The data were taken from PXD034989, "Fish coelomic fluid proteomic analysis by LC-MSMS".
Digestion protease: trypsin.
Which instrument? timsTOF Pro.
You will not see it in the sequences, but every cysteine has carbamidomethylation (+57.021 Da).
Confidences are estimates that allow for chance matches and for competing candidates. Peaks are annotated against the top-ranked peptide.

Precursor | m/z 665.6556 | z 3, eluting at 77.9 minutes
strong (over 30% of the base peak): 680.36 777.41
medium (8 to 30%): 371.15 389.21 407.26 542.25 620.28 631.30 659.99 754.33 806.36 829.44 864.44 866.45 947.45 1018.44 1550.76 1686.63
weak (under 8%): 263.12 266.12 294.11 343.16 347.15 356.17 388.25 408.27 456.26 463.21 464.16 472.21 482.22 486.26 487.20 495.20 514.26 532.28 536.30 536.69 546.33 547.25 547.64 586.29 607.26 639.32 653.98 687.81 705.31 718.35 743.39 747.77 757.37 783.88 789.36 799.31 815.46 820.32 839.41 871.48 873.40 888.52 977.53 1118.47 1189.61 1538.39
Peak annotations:
ion	m/z
y3+ +FIK	407.26
y4+ +E	536.30
y6+ +GS	680.36
y7+ +P	777.41
y7++	389.21
y8+ +S	864.44
y9+ +L	977.53
y11+ +PD	1189.61
y16++	947.45
b5+	620.28
b6+ +W	806.36
b8+ +PD	1018.44
y14-NH3++	783.88
precursor-NH3+++	659.99
FAH internal	356.17
PGSE internal	371.15
FAHW internal	542.25
PGSEFI internal	631.30
ID: TYFAHWPDLSPGSEFIK
Confidence: secure
Competing matches: none
PTMs: none
Chemical formula: C96H131N21O26
Error: -6.2 ppm
Share of listed intensity explained: 54%
Bond coverage: 9 of 16
Source protein: Hemoglobin, alpha embryonic 5 (LOC116044345, A0A8D0D5R6)
Position in protein: 42-58
Observed mass: 1993.945 Da
Order not shown by the fragments: Y2-H5, P7-D8, G12-S13, F15-K17